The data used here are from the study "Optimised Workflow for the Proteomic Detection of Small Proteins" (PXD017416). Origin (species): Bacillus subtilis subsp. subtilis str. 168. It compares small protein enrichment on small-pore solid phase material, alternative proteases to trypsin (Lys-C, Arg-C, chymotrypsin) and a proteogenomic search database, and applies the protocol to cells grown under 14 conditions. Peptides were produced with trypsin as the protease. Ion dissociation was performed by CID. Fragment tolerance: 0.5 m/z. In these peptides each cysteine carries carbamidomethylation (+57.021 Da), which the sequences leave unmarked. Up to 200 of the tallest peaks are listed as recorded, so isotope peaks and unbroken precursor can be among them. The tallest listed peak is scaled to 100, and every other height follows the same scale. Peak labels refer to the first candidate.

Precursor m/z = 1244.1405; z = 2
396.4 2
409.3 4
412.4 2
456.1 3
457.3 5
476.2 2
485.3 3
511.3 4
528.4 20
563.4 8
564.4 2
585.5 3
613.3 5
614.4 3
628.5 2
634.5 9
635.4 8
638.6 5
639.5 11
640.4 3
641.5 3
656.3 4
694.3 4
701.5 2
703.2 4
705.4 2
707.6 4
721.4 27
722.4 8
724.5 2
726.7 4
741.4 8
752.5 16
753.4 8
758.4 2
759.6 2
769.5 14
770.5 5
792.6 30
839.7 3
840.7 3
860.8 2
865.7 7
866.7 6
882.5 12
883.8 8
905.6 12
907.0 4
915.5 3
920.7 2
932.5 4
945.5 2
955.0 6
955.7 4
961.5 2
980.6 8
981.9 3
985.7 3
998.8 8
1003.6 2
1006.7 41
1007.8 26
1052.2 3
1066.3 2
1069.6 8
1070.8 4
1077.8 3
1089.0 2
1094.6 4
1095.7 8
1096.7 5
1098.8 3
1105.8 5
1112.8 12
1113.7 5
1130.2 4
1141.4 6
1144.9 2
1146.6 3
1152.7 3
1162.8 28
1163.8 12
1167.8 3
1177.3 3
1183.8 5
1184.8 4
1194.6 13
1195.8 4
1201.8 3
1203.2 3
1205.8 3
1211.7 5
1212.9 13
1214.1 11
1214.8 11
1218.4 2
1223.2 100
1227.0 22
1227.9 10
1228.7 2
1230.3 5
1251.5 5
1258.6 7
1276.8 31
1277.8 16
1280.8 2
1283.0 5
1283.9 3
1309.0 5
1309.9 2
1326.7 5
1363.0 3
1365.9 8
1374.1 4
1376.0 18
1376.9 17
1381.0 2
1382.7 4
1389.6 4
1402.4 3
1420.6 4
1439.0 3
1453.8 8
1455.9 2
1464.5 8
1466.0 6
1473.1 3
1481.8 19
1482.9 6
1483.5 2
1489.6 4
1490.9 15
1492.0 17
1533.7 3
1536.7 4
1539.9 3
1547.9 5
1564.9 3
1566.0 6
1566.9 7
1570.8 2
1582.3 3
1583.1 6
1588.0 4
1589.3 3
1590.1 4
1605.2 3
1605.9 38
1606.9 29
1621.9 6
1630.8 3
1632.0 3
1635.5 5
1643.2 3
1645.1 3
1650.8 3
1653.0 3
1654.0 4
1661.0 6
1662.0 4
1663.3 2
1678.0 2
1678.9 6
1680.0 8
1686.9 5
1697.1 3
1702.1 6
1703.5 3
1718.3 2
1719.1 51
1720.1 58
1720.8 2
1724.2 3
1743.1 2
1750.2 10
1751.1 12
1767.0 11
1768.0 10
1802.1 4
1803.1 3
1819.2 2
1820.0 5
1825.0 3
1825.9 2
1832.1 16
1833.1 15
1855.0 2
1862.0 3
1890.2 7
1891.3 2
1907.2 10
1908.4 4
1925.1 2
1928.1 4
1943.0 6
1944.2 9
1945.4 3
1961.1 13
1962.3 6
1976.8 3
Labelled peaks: y17 13C at 1720.1 | y17 at 1719.1 | y10 at 1006.7 | y16 at 1605.9 | y13 at 1276.8 | y8 at 792.6 | y16 13C at 1606.9 | y12 at 1162.8 | y7 at 721.4 | y10 13C at 1007.8 | b4 at 528.4 | b13 at 1481.8 | y14 at 1376.0 | y14 13C at 1376.9 | y15 13C at 1492.0 | y18 at 1832.1 | b6-NH3 at 752.5 | y13 13C at 1277.8 | y15 at 1490.9 | y18 13C at 1833.1 | b6 at 769.5 | b10-NH3 at 1194.6 | y9 at 905.6 | y12 13C at 1163.8 | b9 at 1112.8 | b7 at 882.5 | b5-NH3 at 639.5 | b16 at 1767.0 | b16 13C at 1768.0 | y6 at 634.5 | b13^2 or a6 at 741.4 | b6-NH3 13C at 753.4 | b9-NH3 at 1095.7 | y7 13C at 722.4 | y5 at 563.4 | b8-NH3 at 980.6 | b7-NH3 at 865.7 | b14-NH3 13C at 1566.9 | b13 13C at 1482.9 | b14-NH3 at 1566.0 | b9-NH3 13C at 1096.7 | b9 13C at 1113.7 | b6 13C at 770.5 | b10 at 1211.7 | a10 at 1183.8 | y11 at 1105.8 | b3 at 457.3 | b12 at 1382.7 | b10-NH3 13C at 1195.8 | y16-H2O at 1588.0 | b9-H2O at 1094.6 | b14-H2O at 1564.9 | b5-NH3 13C at 640.4 | y5 13C at 564.4 | b18 at 1925.1 | a5 at 628.5 | b15-H2O at 1678.0
Proposed peptide: (carb)-HIYAQIIDDVNGVTLASASTLDK
Confidence: moderate
Other possibilities: none close